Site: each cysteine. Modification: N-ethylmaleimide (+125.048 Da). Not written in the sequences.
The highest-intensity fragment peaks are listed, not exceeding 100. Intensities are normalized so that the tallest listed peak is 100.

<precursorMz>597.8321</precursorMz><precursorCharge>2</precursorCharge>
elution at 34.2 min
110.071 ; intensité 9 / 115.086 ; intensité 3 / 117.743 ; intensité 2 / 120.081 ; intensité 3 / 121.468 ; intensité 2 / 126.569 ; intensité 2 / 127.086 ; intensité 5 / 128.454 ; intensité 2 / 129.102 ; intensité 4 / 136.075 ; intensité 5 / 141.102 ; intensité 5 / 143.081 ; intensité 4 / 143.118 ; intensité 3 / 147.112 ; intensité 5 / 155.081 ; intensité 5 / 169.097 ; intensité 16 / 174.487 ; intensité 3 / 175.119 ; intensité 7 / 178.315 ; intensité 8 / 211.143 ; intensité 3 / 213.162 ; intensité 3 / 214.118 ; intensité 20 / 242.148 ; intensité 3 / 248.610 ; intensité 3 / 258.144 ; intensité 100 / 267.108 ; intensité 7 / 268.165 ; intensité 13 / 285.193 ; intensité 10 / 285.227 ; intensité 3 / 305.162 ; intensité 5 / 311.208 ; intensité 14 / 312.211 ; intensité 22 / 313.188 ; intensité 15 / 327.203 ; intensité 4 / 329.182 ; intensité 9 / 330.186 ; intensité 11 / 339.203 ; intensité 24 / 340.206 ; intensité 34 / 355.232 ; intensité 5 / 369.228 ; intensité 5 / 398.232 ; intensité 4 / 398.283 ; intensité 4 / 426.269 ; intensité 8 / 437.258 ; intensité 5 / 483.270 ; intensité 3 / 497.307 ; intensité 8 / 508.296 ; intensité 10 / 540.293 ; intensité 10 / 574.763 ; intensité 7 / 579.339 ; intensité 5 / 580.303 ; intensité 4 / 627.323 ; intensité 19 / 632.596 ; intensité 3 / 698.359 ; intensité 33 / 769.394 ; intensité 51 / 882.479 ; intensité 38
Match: AAAVLAASGGGPPR
Assignment confidence: 99%
Elemental formula: C51H87N17O16; Share of listed intensity explained: 40%; Bonds covered: 10 of 13; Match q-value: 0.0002; Neutral mass: 1193.650 Da; Order not shown by the fragments: none
Identified fragments: 769.394 y9, 882.479 y10, 698.359 y8, 214.118 b3, 627.323 y7, 313.188 b4, 285.193 a4, 540.293 y6, 426.269 b5, 497.307 b6, 175.119 y1, 369.228 y3, 305.162 y7-H2O 2+, 355.232 internal AAVL, 143.081 b2, 483.270 y5, 115.086 a2, 242.148 internal AAV

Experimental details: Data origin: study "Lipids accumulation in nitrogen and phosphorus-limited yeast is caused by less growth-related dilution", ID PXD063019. Species listed for the study: Yarrowia lipolytica and Rhodotorula toruloides. Sample conditions: strain: IFO0880; material: cells; method: label-free data-dependent acquisition, Orbitrap Fusion Lumos. Peptides were produced with trypsin as the protease. Precursors were fragmented using HCD.